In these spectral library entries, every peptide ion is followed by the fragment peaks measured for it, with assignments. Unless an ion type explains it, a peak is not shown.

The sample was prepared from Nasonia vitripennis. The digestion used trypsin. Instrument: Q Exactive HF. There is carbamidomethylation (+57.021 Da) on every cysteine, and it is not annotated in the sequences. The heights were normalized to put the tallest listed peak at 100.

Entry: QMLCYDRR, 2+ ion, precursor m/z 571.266
84.045	10	immonium Q-NH3
86.097	45	immonium L/I
101.071	9	a1+
112.087	11	immonium R-NH3
133.043	12	immonium C(cam)
136.076	14	immonium Y
175.119	41	y1+
232.112	10	a2+
242.095	6	b2-H2O+
260.106	13	b2+
274.120	5	int LC
313.209	10	y2-H2O+
314.192	9	y2-NH3+
331.219	46	y2+
373.191	9	b3+
439.128	7	int CYD
507.231	5	y7++
516.193	4	b4-NH3+
562.258	50	p-H2O++
562.754	100	p-NH3++
592.281	11	y4-NH3+
752.311	15	y5-NH3+
793.298	10	b6-H2O+
811.303	5	b6+
865.393	12	y6-NH3+
Posterior probability: 99%

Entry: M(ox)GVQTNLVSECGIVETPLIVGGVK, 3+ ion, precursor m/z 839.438
304.131	13	b3+
331.143	11	int CGI
360.225	22	y4+
391.758	10	y8++
432.189	11	b4+
459.292	16	y5+
647.278	10	b6+
743.343	9	b7-NH3+
760.363	30	b7+
782.512	83	y8+
841.416	12	b8-H2O+
842.404	15	b8-NH3+
859.439	38	b8+
883.561	48	y9+
928.440	10	b9-H2O+
929.443	11	b9-NH3+
994.576	11	y10-H2O+
1012.606	80	y10+
1075.513	12	b10+
1111.672	100	y11+
1281.776	14	y13+
1292.567	30	b12+
Posterior probability: 99%